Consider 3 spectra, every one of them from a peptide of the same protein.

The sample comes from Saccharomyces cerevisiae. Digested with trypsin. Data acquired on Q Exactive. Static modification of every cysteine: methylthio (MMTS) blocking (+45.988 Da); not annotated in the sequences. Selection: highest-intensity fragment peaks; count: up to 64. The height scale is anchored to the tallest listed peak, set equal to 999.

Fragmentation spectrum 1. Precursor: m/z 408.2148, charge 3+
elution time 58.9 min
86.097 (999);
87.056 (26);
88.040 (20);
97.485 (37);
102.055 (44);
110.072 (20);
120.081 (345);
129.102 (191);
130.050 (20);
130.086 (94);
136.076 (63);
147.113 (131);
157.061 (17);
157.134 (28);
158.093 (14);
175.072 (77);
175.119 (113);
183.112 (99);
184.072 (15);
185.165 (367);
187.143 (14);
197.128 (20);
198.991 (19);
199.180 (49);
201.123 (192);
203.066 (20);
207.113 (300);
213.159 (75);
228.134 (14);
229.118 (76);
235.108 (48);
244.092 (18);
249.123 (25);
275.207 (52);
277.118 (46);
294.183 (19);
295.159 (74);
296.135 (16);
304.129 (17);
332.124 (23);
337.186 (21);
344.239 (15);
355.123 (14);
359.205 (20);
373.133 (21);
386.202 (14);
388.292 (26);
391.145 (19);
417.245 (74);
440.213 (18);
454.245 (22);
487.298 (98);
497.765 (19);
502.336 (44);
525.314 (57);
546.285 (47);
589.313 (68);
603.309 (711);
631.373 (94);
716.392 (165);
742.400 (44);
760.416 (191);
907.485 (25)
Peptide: LDSFEENIKK
Estimated probability: 99%
Fragment annotation: 86.10 = imm L/I, 87.06 = imm N, 88.04 = imm D, 102.06 = imm E, 120.08 = imm F, 129.10 = y1-H2O, 130.09 = y1-NH3, 147.11 = y1, 175.07 = internal DS-CO, 201.12 = a2, 203.07 = internal DS, 207.11 = internal SF-CO, 228.13 = internal NI, 229.12 = b2, 235.11 = internal SF, 244.09 = internal EN, 249.12 = internal FE-CO, 275.21 = y2, 277.12 = internal FE, 355.12 = internal EEN-H2O, 373.13 = internal EEN, 388.29 = y3, 454.25 = y7^2+, 497.77 = y8^2+, 502.34 = y4, 631.37 = y5, 742.40 = y6-H2O, 760.42 = y6, 907.49 = y7

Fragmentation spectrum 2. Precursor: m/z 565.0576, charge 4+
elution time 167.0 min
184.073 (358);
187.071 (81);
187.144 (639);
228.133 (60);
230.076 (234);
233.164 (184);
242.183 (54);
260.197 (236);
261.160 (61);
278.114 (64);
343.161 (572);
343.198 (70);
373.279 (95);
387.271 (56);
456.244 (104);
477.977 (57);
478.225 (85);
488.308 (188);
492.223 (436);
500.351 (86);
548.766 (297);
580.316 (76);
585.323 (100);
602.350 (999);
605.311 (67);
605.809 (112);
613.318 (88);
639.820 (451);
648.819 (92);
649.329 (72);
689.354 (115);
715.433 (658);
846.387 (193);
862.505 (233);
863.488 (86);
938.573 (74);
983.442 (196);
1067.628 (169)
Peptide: ADSDKLSEHILSVFINDILK
Estimated probability: 99%
Fragment annotation: 187.07 = b2, 187.14 = y3^2+, 228.13 = internal IN, 230.08 = internal ND, 233.16 = internal FI-CO, 260.20 = y2, 261.16 = internal FI, 343.16 = internal IND, 373.28 = y3, 456.24 = internal INDI, 488.31 = y4, 492.22 = b9^2+, 548.77 = b10^2+, 585.32 = y5-NH3, 602.35 = y5, 605.31 = b11^2+, 639.82 = b12-H2O^2+, 648.82 = b12^2+, 689.35 = b13-H2O^2+, 715.43 = y6, 846.39 = b8, 862.51 = y7, 983.44 = b9

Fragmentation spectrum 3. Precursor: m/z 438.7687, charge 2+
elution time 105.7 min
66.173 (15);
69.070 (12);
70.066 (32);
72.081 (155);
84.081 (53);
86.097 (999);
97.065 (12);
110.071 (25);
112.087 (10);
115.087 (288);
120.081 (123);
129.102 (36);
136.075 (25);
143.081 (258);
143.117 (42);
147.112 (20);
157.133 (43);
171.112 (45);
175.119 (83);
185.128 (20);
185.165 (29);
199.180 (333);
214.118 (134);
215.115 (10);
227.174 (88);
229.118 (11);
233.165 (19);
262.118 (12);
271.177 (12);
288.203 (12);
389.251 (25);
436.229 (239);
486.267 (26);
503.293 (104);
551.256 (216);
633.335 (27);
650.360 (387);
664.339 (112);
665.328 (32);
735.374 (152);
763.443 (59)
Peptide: LLFNTLR
Estimated probability: 99%
Fragment annotation: 86.10 = imm L/I, 112.09 = imm R-NH3, 120.08 = imm F, 175.12 = y1, 199.18 = a2, 227.17 = b2, 262.12 = internal FN, 271.18 = y2-NH3, 288.20 = y2, 389.25 = y3, 486.27 = y4-NH3, 503.29 = y4, 633.34 = y5-NH3, 650.36 = y5, 763.44 = y6

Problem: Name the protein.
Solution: Nucleolar pre-ribosomal-associated protein 1 (URB1, P34241).